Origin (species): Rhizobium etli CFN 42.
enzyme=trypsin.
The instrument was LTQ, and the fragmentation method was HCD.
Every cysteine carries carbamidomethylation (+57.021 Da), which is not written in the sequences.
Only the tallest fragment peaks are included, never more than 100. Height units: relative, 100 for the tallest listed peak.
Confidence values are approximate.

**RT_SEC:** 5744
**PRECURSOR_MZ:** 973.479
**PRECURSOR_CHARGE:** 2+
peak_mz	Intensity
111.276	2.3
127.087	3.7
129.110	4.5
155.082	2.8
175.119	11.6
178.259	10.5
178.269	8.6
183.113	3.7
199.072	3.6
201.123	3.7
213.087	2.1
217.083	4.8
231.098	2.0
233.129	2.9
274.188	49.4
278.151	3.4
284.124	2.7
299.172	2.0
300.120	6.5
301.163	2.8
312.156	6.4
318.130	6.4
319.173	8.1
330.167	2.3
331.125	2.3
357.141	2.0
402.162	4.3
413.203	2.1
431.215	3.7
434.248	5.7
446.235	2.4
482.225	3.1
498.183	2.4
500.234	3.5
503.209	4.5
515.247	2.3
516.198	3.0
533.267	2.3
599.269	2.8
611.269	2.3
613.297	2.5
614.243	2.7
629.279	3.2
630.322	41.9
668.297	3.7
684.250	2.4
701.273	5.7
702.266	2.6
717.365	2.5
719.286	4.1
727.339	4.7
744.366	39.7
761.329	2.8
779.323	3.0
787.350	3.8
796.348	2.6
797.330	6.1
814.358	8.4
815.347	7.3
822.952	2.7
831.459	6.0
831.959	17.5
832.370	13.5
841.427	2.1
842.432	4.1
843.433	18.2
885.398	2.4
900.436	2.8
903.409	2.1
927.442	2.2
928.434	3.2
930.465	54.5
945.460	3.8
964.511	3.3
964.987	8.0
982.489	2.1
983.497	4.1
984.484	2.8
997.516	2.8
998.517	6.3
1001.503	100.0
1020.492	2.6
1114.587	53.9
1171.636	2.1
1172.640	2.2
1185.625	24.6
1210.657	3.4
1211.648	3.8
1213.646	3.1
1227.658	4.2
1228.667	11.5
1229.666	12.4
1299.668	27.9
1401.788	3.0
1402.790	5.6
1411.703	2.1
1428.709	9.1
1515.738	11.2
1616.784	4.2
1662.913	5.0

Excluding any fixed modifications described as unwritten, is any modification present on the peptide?
Nope.

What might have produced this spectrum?
* LSETSENAIASVNPSGDVR | 0.99

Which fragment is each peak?
y10 (1001.50) | y9 (930.47) | y11 (1114.59) | y2 (274.19) | y6 (630.32) | y7 (744.37) | y13 (1299.67) | y12 (1185.63) | y8 (843.43) | b8 (832.37) | y1 (175.12) | y15 (1515.74) | y14 (1428.71) | b8-H2O (814.36) | b8-NH3 (815.35) | SET-H2O internal (300.12) | SET internal (318.13) | b3-H2O (312.16) | SE internal (217.08) | y7-NH3 (727.34) | SENA internal (402.16) | y16 (1616.78) | y10-H2O (983.50) | b9 (945.46) | b4 (431.22) | b2-H2O (183.11) | b2 (201.12) | SE-H2O internal (199.07) | b5-H2O (500.23) | b9-NH3 (928.43) | b6-H2O (629.28) | b7 (761.33) | y10-NH3 (984.48) | y6-NH3 (613.30) | y4 (446.24) | b3 (330.17) | y5 (533.27) | SEN internal (331.13) | b9-H2O (927.44) | b4-H2O (413.20) | ET-H2O internal (213.09) | PSGD internal (357.14) | ET internal (231.10) | NAI internal (299.17)

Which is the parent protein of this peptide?
DNA-binding transcriptional regulator NtrC (tacA, Q2K4D2), residues 441 to 459.